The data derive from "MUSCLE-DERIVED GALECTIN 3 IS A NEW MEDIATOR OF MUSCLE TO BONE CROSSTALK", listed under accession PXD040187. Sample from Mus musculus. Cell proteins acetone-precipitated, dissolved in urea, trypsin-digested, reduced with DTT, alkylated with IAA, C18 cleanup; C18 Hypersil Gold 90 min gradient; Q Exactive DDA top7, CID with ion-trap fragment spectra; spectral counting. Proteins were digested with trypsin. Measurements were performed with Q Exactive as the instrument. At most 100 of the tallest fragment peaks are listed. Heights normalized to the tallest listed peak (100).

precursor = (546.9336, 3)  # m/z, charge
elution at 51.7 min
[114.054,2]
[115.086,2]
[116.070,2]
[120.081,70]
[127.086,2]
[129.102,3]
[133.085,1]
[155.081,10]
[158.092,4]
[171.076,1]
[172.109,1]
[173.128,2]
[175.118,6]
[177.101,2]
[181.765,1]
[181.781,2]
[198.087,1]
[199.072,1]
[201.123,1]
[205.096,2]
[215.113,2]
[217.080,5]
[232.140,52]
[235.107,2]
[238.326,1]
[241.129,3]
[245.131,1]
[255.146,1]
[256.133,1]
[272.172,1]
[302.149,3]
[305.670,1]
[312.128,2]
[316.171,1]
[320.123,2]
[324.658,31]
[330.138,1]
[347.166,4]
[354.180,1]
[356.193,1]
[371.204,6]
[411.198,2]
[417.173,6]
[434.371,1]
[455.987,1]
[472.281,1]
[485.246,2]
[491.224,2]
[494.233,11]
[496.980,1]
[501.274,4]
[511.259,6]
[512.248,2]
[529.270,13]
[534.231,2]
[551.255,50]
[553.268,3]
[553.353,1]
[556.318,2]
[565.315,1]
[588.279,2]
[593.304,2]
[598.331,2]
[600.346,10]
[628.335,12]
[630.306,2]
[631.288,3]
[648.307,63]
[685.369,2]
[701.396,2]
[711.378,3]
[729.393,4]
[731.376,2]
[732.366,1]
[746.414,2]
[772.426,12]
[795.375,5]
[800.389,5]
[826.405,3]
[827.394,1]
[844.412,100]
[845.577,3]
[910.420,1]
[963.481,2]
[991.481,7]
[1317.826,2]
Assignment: (+42.01)-ATRGTVTDFPGFDGR (almost certain)
Chemical formula: C71H107N21O24
Calculated mass: 1637.7798 Da
Error: -0.5 ppm
Explained intensity: 86%
Bond coverage: 12 of 14
Source protein: Annexin A5 (Anxa5, P48036)
Taxon: Mus musculus
Fragment assignments: b1 at 114.054 | immonium F at 120.081 | internal-PG-CO at 127.086 | internal-PG at 155.081 | y1-NH3 at 158.092 | internal-TV-CO at 173.128 | y1 at 175.118 | b3-H2O 2+ at 177.101 | internal-TD-H2O at 199.072 | internal-TV at 201.123 | internal-GF at 205.096 | y2-NH3 at 215.113 | internal-TD at 217.080 | y2 at 232.140 | b5-H2O 2+ at 256.133 | internal-FPG at 302.149 | b6-H2O 2+ at 305.670 | internal-GFD at 320.123 | y6 2+ at 324.658 | y3-NH3 at 330.138 | y3 at 347.166 | b3-NH3 at 354.180 | b7-H2O 2+ at 356.193 | b3 at 371.204 | b4-NH3 at 411.198 | internal-DFPG at 417.173 | y4 at 494.233 | a5 at 501.274 | b5-H2O at 511.259 | b5-NH3 at 512.248 | b5 at 529.270 | y5-NH3 at 534.231 | y5 at 551.255 | a6 at 600.346 | b6 at 628.335 | y6 at 648.307 | a7 at 701.396 | b7-H2O at 711.378 | b7 at 729.393 | y7 at 795.375 | b8-H2O at 826.405 | b8-NH3 at 827.394 | b8 at 844.412 | a9 at 963.481 | b9 at 991.481